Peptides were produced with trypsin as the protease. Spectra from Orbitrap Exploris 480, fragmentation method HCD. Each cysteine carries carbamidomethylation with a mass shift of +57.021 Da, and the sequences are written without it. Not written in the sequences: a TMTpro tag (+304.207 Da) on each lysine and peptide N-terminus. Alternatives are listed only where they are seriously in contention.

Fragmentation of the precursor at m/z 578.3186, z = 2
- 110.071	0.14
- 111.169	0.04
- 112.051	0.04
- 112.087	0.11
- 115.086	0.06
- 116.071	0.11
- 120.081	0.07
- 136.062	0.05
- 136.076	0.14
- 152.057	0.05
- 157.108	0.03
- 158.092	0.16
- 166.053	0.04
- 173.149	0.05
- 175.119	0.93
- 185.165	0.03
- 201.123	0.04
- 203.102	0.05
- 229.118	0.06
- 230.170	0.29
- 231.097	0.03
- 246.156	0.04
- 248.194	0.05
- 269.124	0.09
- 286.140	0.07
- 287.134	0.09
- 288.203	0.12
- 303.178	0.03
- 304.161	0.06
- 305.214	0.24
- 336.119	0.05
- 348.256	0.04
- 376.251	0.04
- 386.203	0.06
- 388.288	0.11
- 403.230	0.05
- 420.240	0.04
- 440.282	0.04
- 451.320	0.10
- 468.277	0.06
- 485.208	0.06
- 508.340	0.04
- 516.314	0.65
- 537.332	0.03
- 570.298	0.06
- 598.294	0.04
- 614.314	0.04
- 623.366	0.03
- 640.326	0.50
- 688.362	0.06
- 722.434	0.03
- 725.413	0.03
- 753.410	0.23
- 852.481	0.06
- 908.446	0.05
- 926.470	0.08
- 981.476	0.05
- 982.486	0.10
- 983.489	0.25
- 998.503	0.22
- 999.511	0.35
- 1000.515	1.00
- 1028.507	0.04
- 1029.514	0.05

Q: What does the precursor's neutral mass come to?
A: Result 1154.623 Da; calc: (m/z − 1.00728) × 2.

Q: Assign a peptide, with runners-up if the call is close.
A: YGDIVER - 99%

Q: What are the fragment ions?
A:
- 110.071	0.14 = n/a
- 111.169	0.04 = n/a
- 112.051	0.04 = n/a
- 112.087	0.11 = imm R-NH3
- 115.086	0.06 = n/a
- 116.071	0.11 = n/a
- 120.081	0.07 = n/a
- 136.062	0.05 = n/a
- 136.076	0.14 = imm Y
- 152.057	0.05 = n/a
- 157.108	0.03 = y1-H2O
- 158.092	0.16 = y1-NH3
- 166.053	0.04 = n/a
- 173.149	0.05 = n/a
- 175.119	0.93 = y1
- 185.165	0.03 = n/a
- 201.123	0.04 = n/a
- 203.102	0.05 = n/a
- 229.118	0.06 = n/a
- 230.170	0.29 = n/a
- 231.097	0.03 = n/a
- 246.156	0.04 = n/a
- 248.194	0.05 = n/a
- 269.124	0.09 = n/a
- 286.140	0.07 = int GDI
- 287.134	0.09 = y2-NH3
- 288.203	0.12 = n/a
- 303.178	0.03 = n/a
- 304.161	0.06 = y2
- 305.214	0.24 = tag ion
- 336.119	0.05 = n/a
- 348.256	0.04 = n/a
- 376.251	0.04 = n/a
- 386.203	0.06 = y3-NH3
- 388.288	0.11 = n/a
- 403.230	0.05 = y3
- 420.240	0.04 = n/a
- 440.282	0.04 = a1
- 451.320	0.10 = n/a
- 468.277	0.06 = b1
- 485.208	0.06 = n/a
- 508.340	0.04 = n/a
- 516.314	0.65 = y4
- 537.332	0.03 = n/a
- 570.298	0.06 = n/a
- 598.294	0.04 = n/a
- 614.314	0.04 = y5-NH3
- 623.366	0.03 = n/a
- 640.326	0.50 = b3
- 688.362	0.06 = y6
- 722.434	0.03 = n/a
- 725.413	0.03 = a4
- 753.410	0.23 = b4
- 852.481	0.06 = b5
- 908.446	0.05 = n/a
- 926.470	0.08 = n/a
- 981.476	0.05 = n/a
- 982.486	0.10 = n/a
- 983.489	0.25 = n/a
- 998.503	0.22 = n/a
- 999.511	0.35 = n/a
- 1000.515	1.00 = n/a
- 1028.507	0.04 = n/a
- 1029.514	0.05 = n/a

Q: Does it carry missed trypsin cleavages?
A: Zero missed sites.

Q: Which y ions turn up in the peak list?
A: y1, y2, y3, y4 and y6.

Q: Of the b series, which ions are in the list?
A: b1, b3, b4 and b5.